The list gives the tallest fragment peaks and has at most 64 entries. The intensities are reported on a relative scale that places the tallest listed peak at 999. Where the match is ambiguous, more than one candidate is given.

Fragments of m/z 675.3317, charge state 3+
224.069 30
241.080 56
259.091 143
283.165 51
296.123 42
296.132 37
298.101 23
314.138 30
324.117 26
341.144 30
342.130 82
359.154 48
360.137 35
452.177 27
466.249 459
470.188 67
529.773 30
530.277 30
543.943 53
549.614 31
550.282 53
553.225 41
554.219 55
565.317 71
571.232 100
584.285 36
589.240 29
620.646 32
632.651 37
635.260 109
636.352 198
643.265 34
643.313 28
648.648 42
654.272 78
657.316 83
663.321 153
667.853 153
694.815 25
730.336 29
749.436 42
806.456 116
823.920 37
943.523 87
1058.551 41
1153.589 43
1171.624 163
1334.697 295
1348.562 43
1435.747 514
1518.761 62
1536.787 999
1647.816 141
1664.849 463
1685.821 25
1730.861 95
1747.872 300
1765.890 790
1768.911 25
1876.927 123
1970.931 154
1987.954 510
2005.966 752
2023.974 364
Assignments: y4 = 466.249, y5 = 565.317, y5^2 = 283.165, y6 = 636.352, y7 = 749.436, y8 = 806.456, y9 = 943.523, y10 = 1058.551, y10^2 = 529.773, y11 = 1171.624, y12 = 1334.697, y12^2 = 667.853, y13 = 1435.747, y14 = 1536.787, y15 = 1664.849, y16 = 1765.890, b2 = 259.091, b3 = 360.137, b5 = 589.240, b12^2 = 694.815, b13^2 = 730.336, y14-18 = 1518.761, y15-17 = 1647.816, y15-18^2 = 823.920, y16-18 = 1747.872, y17-18 = 1876.927, b2-18 = 241.080, b3-18 = 342.130, b4-18 = 470.188, b5-18 = 571.232, p = 2023.974, int ETQ-18 = 341.144, int ETQ = 359.154, y10^2+i = 530.277
Top candidate: EETQTTYLDHGLAVPHGR - very high, 99%
PTMs: none | Formula: C87H134N26O30 | Monoisotopic mass: 2022.9759 Da | Precursor mass error: -1.3 ppm | Explained intensity: 69% | Bonds covered: 13 of 17 | Order not fixed by the main ion series: P15-R18

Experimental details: The sample derives from Akkermansia muciniphila ATCC BAA-835. The sample: strain: ATCC BAA-835; treatment: monoculture; medium: BHI base medium; material: cell pellet; time: 24 h. Digestion was done with trypsin. The peptides were measured on timsTOF Pro.